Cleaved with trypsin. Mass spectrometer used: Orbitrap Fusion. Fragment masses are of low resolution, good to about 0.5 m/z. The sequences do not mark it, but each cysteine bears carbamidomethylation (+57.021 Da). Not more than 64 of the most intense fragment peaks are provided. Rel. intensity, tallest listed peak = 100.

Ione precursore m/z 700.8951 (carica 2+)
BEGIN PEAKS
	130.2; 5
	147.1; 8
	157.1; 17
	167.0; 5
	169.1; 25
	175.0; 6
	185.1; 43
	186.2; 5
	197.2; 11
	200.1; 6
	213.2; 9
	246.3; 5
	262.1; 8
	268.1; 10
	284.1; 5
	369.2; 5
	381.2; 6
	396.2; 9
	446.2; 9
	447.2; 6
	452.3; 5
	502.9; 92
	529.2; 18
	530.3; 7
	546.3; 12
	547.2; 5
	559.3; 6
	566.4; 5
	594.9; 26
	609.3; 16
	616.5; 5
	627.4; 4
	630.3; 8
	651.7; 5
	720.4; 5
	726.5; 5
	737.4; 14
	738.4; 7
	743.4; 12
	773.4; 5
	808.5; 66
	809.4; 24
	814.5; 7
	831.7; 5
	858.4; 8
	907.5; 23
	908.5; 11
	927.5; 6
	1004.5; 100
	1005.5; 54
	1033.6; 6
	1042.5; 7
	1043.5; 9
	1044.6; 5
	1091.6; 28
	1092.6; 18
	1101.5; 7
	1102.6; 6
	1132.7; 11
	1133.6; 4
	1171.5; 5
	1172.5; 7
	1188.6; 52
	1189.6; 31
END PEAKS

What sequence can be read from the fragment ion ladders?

Precursor at m/z 700.8951 and 2+, hence neutral mass 1399.776 Da.

y series, read from the C-terminus, beginning at water plus a proton (19.018):
y1 147.1: +128.1 = K/Q
y2 262.1: +115.0 = D
y4 446.2: +184.1 = maybe A + L/I, or P + S; order not shown
y5 609.3: +163.1 = Y
y6 737.4: +128.1 = K/Q
y7 808.5: +71.1 = A
y8 907.5: +99.0 = V
y9 1004.5: +97.0 = P
y10 1091.6: +87.1 = S
y11 1188.6: +97.0 = P
Step from the last y ion to MH+: 212.2 = maybe D + P, or L/I + V; order not shown

The steps fix [gap 212.2]PSPVA(K/Q)Y[gap 184.1]D(K/Q), where a mass stands for residues that they leave open.

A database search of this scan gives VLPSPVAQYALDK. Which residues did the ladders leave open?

The gap of 212.2 is VL, calculated 212.152.
The gap of 184.1 is AL, calculated 184.121.
The peptide's calculated mass is 1399.771 Da.

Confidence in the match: near certain
Interpreted peaks: {"y(1)": 147.1, "y(2)": 262.1, "y(4)": 446.2, "y(5)": 609.3, "y(6)": 737.4, "y(7)": 808.5, "y(8)": 907.5, "y(9)": 1004.5, "y(9)++": 502.9, "y(10)": 1091.6, "y(10)++": 546.3, "y(11)": 1188.6, "y(11)++": 594.9, "b(2)": 213.2, "y(1)-NH3": 130.2, "y(6)-NH3": 720.4, "y(11)-NH3": 1171.5, "a(2)": 185.1, "a(9)": 927.5, "y(6) isotope": 738.4, "y(7) isotope": 809.4, "y(8) isotope": 908.5, "y(9) isotope": 1005.5, "y(10) isotope": 1092.6, "y(11) isotope": 1189.6}